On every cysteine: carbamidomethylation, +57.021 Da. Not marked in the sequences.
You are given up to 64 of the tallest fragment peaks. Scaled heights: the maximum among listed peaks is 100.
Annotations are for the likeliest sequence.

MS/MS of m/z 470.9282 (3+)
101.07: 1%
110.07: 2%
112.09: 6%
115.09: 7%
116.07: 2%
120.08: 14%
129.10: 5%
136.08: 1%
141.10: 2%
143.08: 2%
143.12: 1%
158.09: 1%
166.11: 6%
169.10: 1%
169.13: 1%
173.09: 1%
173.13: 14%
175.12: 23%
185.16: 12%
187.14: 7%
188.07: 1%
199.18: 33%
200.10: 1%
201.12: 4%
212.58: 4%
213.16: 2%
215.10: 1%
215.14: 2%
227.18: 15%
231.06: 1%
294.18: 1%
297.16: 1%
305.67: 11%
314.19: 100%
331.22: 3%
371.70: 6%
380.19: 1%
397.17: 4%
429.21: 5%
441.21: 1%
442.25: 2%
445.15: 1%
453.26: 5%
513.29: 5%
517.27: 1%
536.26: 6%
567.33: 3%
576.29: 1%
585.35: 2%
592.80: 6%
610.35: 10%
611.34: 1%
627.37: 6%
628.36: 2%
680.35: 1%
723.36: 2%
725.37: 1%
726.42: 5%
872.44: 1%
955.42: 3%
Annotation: immonium Q 101.07, immonium R-NH3 112.09, int(PA-CO) 141.10, y1-NH3 158.09, y2++ 166.11, int(PA) 169.10, y1 175.12, int(IV-CO) 185.16, a2 199.18, int(AQ) 200.10, int(IV) 213.16, int(VD) 215.10, b2 227.18, int(DD) 231.06, int(PAQ) 297.16, y5-NH3++ 305.67, y5++ 314.19, y2 331.22, y6++ 371.70, y7++ 429.21, y3-NH3 442.25, int(VDDD) 445.15, int(PAQR) 453.26, y4-NH3 513.29, y9++ 536.26, y10++ 592.80, y5-NH3 610.35, y5 627.37, y6-NH3 725.37, y8-NH3 955.42
Best candidate: ILIVDDDPAQRR
ID confidence: 0.99
Lower-ranked matches: n/a
Modified residues: none
Elemental formula: C60H103N19O20
Calculated monoisotopic mass: 1409.7627 Da
Backbone bonds with an ion: 7 of 11
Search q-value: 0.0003
From protein: DNA-binding transcriptional regulator NtrC (SAMN04488557_0609, A0A1I7MWT9)
Residues: 5-16
Measured neutral mass: 1409.763 Da
Residues whose order the peaks leave open: V4-D5, P8-Q10

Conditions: In terms of species, the sample is from Hyphomicrobium sp. MC8b. Experimental condition: strain: MC8b; material: cells; medium: mineral minimal medium; time: exponential phase; genome: PRJEB40967. Protein cleavage by trypsin. Mass spectrometer: Q Exactive HF.